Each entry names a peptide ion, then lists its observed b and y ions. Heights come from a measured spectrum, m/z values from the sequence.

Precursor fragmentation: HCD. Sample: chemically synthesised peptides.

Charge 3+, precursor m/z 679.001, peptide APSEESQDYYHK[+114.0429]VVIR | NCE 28
169.097 13 b2
175.119 9 y1
256.129 4 b3
288.203 4 y2
385.172 5 b4
387.271 5 y3
433.272 9 y6++
486.340 9 y4
514.214 4 b5
514.804 4 y7++
596.335 7 y8++
653.849 6 y9++
717.878 6 y10++
728.478 12 y5
761.394 33 y11++
825.915 30 y12++
844.332 4 b8
865.537 11 y6
890.437 29 y13++
930.942 2 b15++
933.953 100 y14++
982.479 12 y15++
1028.600 6 y7
1191.663 2 y8
1306.690 4 y9

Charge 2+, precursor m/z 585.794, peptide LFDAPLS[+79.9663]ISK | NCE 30
147.113 24 y1
261.160 59 b2
376.187 73 b3
447.224 9 b4
514.227 9 y4
724.364 87 y6
795.401 36 y7
910.428 100 y8
1057.497 19 y9

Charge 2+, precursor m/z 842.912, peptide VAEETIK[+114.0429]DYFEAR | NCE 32
171.113 26 b2
175.119 10 y1
246.156 24 y2
300.155 16 b3
375.199 12 y3
429.198 7 b4
521.751 7 y7++
522.267 16 y4
530.246 8 b5
578.293 7 y8++
628.817 5 y9++
643.330 3 b6
685.330 39 y5
693.338 2 y10++
720.338 2 b11++
757.860 3 y11++
793.378 4 y12++
800.357 61 y6
885.468 2 b7
1000.495 1 b8
1042.495 100 y7
1155.579 42 y8
1256.627 44 y9
1385.670 19 y10
1514.712 9 y11
1585.749 2 y12

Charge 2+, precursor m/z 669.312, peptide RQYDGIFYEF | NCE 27
166.086 20 y1
295.129 9 y2
367.185 2 b6++
440.719 6 b7++
448.230 1 b3
458.192 6 y3
522.251 4 b8++
563.257 10 b4
605.261 2 y4
620.279 4 b5
733.363 53 b6
880.431 100 b7
1043.495 50 b8
1172.537 26 b9

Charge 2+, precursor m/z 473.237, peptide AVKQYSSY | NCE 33
171.113 21 b2
182.081 100 y1
269.113 45 y2
299.208 4 b3
339.184 1 b6++
356.145 3 y3
427.266 12 b4
519.209 2 y4
590.330 9 b5
647.267 3 y5
677.362 5 b6
764.394 5 b7
775.362 46 y6
874.430 4 y7